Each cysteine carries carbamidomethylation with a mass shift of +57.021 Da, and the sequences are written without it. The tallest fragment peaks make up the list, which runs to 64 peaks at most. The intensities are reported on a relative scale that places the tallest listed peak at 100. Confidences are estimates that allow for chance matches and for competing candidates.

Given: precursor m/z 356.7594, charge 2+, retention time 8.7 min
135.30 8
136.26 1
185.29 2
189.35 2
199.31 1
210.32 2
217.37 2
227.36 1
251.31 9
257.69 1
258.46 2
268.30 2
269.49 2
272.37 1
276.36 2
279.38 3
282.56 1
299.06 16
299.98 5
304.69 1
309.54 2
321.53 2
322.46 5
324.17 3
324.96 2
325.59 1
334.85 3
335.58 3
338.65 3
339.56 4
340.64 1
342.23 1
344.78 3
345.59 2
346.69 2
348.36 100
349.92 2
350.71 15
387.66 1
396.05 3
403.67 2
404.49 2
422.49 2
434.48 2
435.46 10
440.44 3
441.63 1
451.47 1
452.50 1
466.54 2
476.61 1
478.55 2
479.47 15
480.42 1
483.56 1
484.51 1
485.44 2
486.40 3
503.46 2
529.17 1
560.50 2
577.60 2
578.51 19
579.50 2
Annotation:
210.32: y2 +GK[Label:13C(6)]
479.47: y5 +GIV
578.51: y6 +V
404.49: b4
560.50: b6 +VG
135.30: y1-H2O
485.44: b5-H2O
486.40: b5-NH3
480.42: y5 isotope
579.50: y6 isotope
Possible peptides:
  K[Label:13C(6)]VGIVGK[Label:13C(6)]: 0.99
Mods: a heavy SILAC label on K1 and a heavy SILAC label on K7; Formula: C20[13C]12H61N9O8; Theoretical neutral mass: 711.5046 Da; Precursor mass error: -0.4 ppm; Cleavages seen: 5 of 6; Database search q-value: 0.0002; Source protein: Large ribosomal subunit protein eL43 (RPL37A, P61513); Protein's organism: Homo sapiens; Measured neutral mass: 711.504 Da

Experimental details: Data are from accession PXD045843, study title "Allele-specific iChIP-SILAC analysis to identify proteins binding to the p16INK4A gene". In terms of species, the sample is from Homo sapiens. Sample conditions: strain: HCT116; material: cells; treatment: anti-FLAG immunoprecipitation (iChIP of p16INK4A locus). Proteins were cut into peptides with trypsin. Spectra from LTQ Orbitrap Velos, fragmentation method CID. Low-resolution MS/MS; allow 0.5 m/z on fragment masses.